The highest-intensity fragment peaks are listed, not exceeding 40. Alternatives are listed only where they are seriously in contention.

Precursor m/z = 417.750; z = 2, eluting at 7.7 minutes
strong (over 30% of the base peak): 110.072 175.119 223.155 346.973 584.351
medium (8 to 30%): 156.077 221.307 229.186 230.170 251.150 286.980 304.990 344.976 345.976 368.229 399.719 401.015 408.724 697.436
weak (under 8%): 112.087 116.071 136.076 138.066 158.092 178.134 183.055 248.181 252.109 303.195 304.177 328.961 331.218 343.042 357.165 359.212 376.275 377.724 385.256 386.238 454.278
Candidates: {"HIAQPIR": "95%"}
Explained intensity: 45% | Cleavages seen: 4 of 6 | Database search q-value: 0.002 | From protein: Glutamate--tRNA ligase (gltX, A0ABX6NET2) | Species: Oceanidesulfovibrio marinus | Precursor neutral mass: 833.485 Da | Residues whose order the peaks leave open: A3-Q4, P5-I6
Labelled peaks: 110.072 [H immonium]; 223.155 [a2]; 584.351 [y5]; 175.119 [y1]; 697.436 [y6]; 251.150 [b2]; 368.229 [y3-NH3]; 158.092 [y1-NH3]; 304.177 [b3-H2O]; 385.256 [y3]; 112.087 [R-NH3 immonium]

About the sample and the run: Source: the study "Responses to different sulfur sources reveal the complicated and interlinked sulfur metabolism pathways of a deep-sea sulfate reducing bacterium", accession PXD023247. The biological material was derived from Oceanidesulfovibrio marinus. Recorded for this sample: run type: fraction series; strain: CS1; material: cells. Enzyme: trypsin. The spectra come from Q Exactive Plus, and fragmentation was by HCD.